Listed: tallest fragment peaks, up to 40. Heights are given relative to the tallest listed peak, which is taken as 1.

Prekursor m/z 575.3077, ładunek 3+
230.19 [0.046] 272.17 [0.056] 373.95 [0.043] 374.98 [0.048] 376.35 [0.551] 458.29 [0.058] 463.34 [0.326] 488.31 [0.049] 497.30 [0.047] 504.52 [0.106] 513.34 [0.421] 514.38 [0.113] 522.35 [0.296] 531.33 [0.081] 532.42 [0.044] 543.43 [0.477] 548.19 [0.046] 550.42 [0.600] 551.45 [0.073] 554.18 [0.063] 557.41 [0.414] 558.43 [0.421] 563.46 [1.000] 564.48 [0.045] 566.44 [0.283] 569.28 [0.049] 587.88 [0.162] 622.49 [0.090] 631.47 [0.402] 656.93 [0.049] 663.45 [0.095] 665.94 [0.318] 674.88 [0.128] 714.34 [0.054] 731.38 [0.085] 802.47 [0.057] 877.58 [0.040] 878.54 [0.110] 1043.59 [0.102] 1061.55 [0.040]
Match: QDLM(ox)NIAGTTLSSK(tmt)
Probability correct: 0.99
Elemental formula: C69[13C]4H127N18[15N]O26S
Calculated monoisotopic mass: 1722.9025 Da
Precursor mass error: -0.7 ppm
Matched intensity: 48%
Bond coverage: 7 of 13
Source protein: T-complex protein 1 subunit beta (CCT2, P78371)
Taxon: Homo sapiens
Observed mass: 1722.901 Da
Stretches of unproven order: Q1-N5, G8-T10
Annotated peaks: 376.35 (y1), 463.34 (y2), 488.31 (y8-H2O^2+), 497.30 (y8^2+), 522.35 (b10-H2O^2+), 531.33 (b10^2+), 550.42 (y3), 551.45 (y3 M+1), 554.18 (y9^2+), 587.88 (b11^2+), 622.49 (b12-H2O^2+), 631.47 (b12^2+), 663.45 (y4), 665.94 (b13-H2O^2+), 674.88 (b13^2+), 714.34 (b6-NH3), 731.38 (b6), 802.47 (b7), 1043.59 (b10-H2O), 1061.55 (b10)

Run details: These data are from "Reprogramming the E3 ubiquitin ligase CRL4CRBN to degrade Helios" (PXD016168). The origin of the sample is Homo sapiens. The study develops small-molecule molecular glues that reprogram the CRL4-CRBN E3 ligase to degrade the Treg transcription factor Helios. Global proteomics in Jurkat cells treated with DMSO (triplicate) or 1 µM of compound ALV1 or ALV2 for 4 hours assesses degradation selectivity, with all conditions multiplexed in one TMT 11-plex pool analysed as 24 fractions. Enzymatic digestion was performed using trypsin. Spectra were recorded on Orbitrap Fusion Lumos using CID fragmentation. Fragments were measured at unit resolution, so match them within 0.5 m/z.